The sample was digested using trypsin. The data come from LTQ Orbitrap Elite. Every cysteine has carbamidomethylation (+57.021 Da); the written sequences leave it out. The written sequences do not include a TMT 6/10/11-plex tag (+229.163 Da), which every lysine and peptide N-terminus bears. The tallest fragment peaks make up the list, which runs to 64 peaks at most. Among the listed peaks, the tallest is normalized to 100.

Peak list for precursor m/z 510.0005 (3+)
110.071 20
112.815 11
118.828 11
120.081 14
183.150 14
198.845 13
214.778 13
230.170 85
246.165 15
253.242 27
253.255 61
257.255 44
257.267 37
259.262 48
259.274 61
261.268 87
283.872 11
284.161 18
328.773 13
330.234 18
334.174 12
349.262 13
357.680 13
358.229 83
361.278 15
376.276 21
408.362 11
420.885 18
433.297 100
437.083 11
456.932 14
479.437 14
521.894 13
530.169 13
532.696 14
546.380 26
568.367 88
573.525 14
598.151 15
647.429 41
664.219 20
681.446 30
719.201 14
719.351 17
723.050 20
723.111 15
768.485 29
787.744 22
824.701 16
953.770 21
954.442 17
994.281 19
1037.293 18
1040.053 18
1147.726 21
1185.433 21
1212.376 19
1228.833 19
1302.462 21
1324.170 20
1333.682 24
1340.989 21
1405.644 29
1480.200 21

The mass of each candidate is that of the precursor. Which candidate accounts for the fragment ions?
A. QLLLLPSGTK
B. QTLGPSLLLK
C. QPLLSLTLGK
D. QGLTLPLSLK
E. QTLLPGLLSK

Answer: C (QPLLSLTLGK). The number of matched b and y ions is 2 for A, 2 for B, 8 for C, 2 for D and 2 for E.

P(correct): 99%
Ions assigned: y_1 376.276 | y_2 433.297 | y_3 546.380 | y_4 647.429 | b_1 358.229 | b_3 568.367 | b_4 681.446 | b_5 768.485 | a_1 330.234 | tag ion 230.170